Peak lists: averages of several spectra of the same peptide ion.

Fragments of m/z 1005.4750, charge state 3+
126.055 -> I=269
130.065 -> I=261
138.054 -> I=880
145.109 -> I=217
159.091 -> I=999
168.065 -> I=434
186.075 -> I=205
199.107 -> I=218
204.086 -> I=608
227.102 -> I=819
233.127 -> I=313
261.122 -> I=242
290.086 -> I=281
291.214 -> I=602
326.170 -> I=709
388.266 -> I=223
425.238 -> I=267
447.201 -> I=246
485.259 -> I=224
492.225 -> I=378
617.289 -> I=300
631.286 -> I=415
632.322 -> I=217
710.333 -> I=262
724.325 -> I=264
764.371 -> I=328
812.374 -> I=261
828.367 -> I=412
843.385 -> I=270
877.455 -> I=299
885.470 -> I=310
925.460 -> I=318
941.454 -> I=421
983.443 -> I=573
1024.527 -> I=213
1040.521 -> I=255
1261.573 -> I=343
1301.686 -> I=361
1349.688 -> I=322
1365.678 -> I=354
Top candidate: [iTRAQ4plex]-RDS[Phospho]FIGTPYWMAPEVVLC[Carbamidomethyl]ETM[Oxidation]K[iTRAQ4plex]
Reliability: 55%
Close rivals: [iTRAQ4plex]-RDSFIGT[Phospho]PYWMAPEVVLC[Carbamidomethyl]ETM[Oxidation]K[iTRAQ4plex], 25%; [iTRAQ4plex]-RDSFIGTPY[Phospho]WMAPEVVLC[Carbamidomethyl]ETM[Oxidation]K[iTRAQ4plex], 5%
Protein's organism: Mus musculus
Annotated peaks, assuming the first: whole tag 145.109, immonium W 159.091, int(TP) 199.107, int(PE) 227.102, int(PY-CO) 233.127, int(PY) 261.122, y1 291.214, int(PEV) 326.170, int(PEVV) 425.238, int(PYW) 447.201, b3-H3PO4 485.259, b7-H2O++ 492.225, b9++ 631.286, b4-H3PO4 632.322, b10++ 724.325, y5-CH4SO 764.371, y5 828.367, b5 843.385, y6-CH4SO 877.455, y6 941.454, b7-H2O 983.443, y7 1040.521, b9 1261.573, y10-CH4SO 1301.686, b10-H3PO4 1349.688, y10 1365.678

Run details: The sample analysed here came from Mus musculus. For these spectra the fragmentation method was HCD.